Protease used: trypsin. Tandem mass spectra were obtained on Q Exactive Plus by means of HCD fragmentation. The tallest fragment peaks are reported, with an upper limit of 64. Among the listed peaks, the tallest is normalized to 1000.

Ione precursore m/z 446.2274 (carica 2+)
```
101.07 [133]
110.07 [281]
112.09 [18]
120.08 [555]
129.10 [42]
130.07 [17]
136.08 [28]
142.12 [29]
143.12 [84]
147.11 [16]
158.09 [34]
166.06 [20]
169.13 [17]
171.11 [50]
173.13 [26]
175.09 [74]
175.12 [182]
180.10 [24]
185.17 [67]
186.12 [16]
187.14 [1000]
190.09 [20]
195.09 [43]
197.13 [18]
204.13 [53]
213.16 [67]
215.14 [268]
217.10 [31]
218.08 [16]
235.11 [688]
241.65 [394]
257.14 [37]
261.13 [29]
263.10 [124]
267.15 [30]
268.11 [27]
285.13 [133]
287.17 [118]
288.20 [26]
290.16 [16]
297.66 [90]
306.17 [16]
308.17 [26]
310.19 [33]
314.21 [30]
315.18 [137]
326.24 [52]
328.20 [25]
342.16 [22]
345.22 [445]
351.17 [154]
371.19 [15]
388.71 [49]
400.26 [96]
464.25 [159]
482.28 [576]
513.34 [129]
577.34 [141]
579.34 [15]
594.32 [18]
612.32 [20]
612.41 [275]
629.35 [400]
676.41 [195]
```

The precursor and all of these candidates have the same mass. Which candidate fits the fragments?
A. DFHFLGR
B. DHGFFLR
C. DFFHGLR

DFFHGLR, choice C. Matched b and y ions by option: 6 for A, 3 for B and 9 for C.

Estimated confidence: high, 99%
Fragment ions:
175.12,y1
288.20,y2
345.22,y3
482.28,y4
241.65,y4 2+
629.35,y5
315.18,y5 2+
388.71,y6 2+
263.10,b2
158.09,y1-NH3
328.20,y3-NH3
612.32,y5-NH3
235.11,a2
143.12,int GL-CO
171.11,int GL
195.09,int HG
257.14,int FH-CO
285.13,int FH
308.17,int HGL
342.16,int FHG
110.07,Imm-H
112.09,Imm-R-NH3
120.08,Imm-F
Looks chimeric with: TLVLLM[+15.9949]GK (2+, m/z 445.77): y1 147.11, y2 204.13, b2 215.14, b3 314.21, y3 351.17, y4 464.25, y5 577.34, y6 676.41